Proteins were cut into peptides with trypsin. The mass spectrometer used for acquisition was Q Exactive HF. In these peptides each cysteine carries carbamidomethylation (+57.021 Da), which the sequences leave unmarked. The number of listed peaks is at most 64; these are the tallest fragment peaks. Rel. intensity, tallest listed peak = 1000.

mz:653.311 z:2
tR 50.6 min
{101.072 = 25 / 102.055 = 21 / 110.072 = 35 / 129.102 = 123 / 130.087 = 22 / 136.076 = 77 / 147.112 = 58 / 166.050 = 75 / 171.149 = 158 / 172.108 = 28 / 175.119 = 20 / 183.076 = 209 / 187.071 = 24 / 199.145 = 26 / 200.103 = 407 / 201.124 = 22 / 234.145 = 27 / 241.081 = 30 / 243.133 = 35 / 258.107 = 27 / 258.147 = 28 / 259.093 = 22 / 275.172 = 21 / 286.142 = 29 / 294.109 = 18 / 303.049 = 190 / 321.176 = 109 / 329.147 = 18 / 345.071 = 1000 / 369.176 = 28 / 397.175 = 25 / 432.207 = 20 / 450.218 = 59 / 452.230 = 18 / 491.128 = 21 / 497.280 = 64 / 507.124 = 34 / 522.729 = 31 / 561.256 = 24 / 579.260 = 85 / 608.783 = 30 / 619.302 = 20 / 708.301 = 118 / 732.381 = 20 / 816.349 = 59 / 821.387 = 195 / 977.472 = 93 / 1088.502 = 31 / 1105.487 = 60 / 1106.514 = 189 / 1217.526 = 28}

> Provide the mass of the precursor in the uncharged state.
1304.607 Da, from (m/z − 1.00728) × 2.

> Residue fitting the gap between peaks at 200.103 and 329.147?
A residue mass of 129.043, that of glutamate (E), matches the observed gap of 129.044.

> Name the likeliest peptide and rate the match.
* AQEGVLEEESSK [99%]

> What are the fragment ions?
b2 = 200.103 | b2-17 = 183.076 | y7 = 821.387 | y10 = 1106.514 | y1-18 = 129.102 | y6 = 708.301 | y3 = 321.176 | y9 = 977.472 | y5 = 579.260 | y4 = 450.218 | y1 = 147.112 | internal-LE = 243.133 | y10-18 = 1088.502 | internal-EE-18 = 241.081 | y11-18^2+ = 608.783 | a2 = 172.108 | internal-QE = 258.107 | y2 = 234.145 | imm(Q) = 101.072 | y5-18 = 561.256 | internal-EG = 187.071 | y1-17 = 130.087 | internal-EE = 259.093 | imm(E) = 102.055 | y4-18 = 432.207 | b3 = 329.147

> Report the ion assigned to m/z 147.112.
m/z 147.112 is identified as y1, representing the last residue (K), charge 1+.

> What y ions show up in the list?
y1, y2, y3, y4, y5, y6, y7, y9 and y10.

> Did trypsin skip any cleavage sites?
None present.